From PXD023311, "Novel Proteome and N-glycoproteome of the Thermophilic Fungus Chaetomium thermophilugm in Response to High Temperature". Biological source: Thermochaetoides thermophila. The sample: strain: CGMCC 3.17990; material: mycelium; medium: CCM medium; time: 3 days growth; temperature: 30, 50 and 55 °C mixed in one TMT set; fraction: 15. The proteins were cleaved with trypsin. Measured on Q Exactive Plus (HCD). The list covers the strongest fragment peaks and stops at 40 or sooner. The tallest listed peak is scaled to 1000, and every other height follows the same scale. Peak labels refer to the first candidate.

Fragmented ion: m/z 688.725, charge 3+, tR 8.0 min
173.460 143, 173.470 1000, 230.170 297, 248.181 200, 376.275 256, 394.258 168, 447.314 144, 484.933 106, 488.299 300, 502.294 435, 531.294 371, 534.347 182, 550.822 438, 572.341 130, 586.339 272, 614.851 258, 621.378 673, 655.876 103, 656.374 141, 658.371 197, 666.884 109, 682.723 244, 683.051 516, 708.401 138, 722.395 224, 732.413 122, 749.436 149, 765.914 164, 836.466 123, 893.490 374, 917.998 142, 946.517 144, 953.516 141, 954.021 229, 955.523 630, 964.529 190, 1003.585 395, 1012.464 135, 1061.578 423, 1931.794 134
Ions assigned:
y1	376.275
y2	447.314
y3	534.347
y4	621.378
y5	749.436
y6	836.466
y7	893.490
y8	964.529
y9	1061.578
y9++	531.294
b3++	394.258
b5	1003.585
b5++	502.294
b6++	550.822
b7++	586.339
b8++	614.851
b9++	658.371
b10++	722.395
b11++	765.914
y5-NH3	732.413
y8-H2O	946.517
precursor-H2O+++	682.723
precursor-NH3+++	683.051
whole tag	230.170
Plausible peptides: {"(tmt)-K(tmt)AESEPAGSQSSAK(tmt)": 0.99}
Monoisotopic mass: 2063.1467 Da; Explained intensity: 64%; Protein's organism: Chaetomium thermophilum; Precursor neutral mass: 2063.153 Da; Stretches of unproven order: K1-E3, S4-E5